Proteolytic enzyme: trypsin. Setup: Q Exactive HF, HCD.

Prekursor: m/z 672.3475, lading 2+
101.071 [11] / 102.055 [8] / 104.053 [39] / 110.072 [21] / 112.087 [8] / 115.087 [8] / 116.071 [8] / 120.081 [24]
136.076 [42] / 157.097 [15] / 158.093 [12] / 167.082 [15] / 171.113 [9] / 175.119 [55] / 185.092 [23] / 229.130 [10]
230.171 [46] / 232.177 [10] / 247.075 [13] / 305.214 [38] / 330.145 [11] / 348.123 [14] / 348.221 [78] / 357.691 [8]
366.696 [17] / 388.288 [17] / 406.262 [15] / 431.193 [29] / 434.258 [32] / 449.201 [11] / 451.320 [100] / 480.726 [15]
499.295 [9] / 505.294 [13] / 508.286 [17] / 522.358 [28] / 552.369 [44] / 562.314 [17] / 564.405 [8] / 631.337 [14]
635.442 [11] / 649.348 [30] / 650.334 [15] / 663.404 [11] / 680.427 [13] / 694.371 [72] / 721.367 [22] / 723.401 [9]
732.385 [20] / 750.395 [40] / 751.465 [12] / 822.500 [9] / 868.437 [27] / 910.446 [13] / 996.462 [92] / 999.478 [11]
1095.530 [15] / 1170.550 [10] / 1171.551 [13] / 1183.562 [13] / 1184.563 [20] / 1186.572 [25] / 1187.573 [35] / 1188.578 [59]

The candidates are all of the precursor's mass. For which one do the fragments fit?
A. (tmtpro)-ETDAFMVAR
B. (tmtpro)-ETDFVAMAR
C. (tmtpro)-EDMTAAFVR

Option A.

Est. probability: 90%
Fragment matches: 102.055 (Imm-E); 104.053 (Imm-M); 112.087 (Imm-R-17); 120.081 (Imm-F); 158.093 (y1-17); 175.119 (y1); 229.130 (y2-17); 305.214 (cleaved tag); 406.262 (a1); 434.258 (b1); 650.334 (b3); 694.371 (y6); 721.367 (b4); 868.437 (b5); 910.446 (y8); 999.478 (b6)
Further peaks fit a co-eluting peptide: (tmtpro)-EAGSTMDVVAAQTK(tmtpro), 3+, precursor 672.70. Ions: 451.320 (y1); 505.294 (b2); 552.369 (y2); 562.314 (b3); 649.348 (b4); 680.427 (y3); 750.395 (b5); 751.465 (y4); 822.500 (y5); 996.462 (b7); 1095.530 (b8)